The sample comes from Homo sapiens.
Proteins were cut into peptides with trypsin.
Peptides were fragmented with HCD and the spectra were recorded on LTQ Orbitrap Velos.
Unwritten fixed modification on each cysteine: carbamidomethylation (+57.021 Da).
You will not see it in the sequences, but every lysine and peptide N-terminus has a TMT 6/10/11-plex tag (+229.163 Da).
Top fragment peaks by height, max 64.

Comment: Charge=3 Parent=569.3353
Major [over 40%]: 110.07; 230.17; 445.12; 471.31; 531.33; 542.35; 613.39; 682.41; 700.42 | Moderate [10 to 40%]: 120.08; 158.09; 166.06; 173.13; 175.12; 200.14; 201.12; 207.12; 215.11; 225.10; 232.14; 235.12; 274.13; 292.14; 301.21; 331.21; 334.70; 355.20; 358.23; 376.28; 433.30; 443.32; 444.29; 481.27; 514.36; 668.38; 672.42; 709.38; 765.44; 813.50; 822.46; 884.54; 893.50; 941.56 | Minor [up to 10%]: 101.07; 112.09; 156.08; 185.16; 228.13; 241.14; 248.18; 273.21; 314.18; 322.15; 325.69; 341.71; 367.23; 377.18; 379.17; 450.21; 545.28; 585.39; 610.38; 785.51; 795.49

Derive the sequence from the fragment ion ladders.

Given a precursor m/z of 569.3353 and a charge of 3+, the neutral mass equals 1704.984 Da.

From a start of water plus a proton (19.018), the y ions read from the C-terminal end:
y1 175.12: +156.10 = R
y2 232.14: +57.02 = G
y3 331.21: +99.07 = V
y4 444.29: +113.08 = L/I
y5 531.33: +87.04 = S
y6 668.38: +137.05 = H
y7 765.44: +97.06 = P
y8 822.46: +57.02 = G
y9 893.50: +71.04 = A
Last y ion to MH+: 812.49 = unidentified residues

b series | from N-terminus | start H+ (1.007):
b1 301.21: +300.20 = A with the terminal +229.16
b2 358.23: +57.02 = G
b3 471.31: +113.08 = L/I
b4 542.35: +71.04 = A
b5 613.39: +71.04 = A
b6 700.42: +87.03 = S
b7 813.50: +113.08 = L/I
b8 884.54: +71.04 = A
b9 941.56: +57.02 = G

The peptide in the match is AGLAASLAGPHSIVGR, at 1704.984 Da by calculation. The steps do not tell L from I, so the letters chosen there are not shown by the ladders.

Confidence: 0.99
Interpreted peaks: 110.07 immonium H, 112.09 immonium R-NH3, 158.09 y1-NH3, 173.13 SL-CO internal, 175.12 y1, 201.12 SL internal, 207.12 PH-CO internal, 215.11 y2-NH3, 225.10 HS internal, 230.17 whole tag, 232.14 y2, 235.12 PH internal, 273.21 a1, 292.14 GPH internal, 301.21 b1, 314.18 y3-NH3, 322.15 PHS internal, 325.69 y6-H2O++, 331.21 y3, 334.70 y6++, 358.23 b2, 379.17 GPHS internal, 443.32 a3, 444.29 y4, 471.31 b3, 514.36 a4, 531.33 y5, 542.35 b4, 585.39 a5, 613.39 b5, 668.38 y6, 672.42 a6, 682.41 b6-H2O, 700.42 b6, 765.44 y7, 785.51 a7, 795.49 b7-H2O, 813.50 b7, 822.46 y8, 884.54 b8, 893.50 y9, 941.56 b9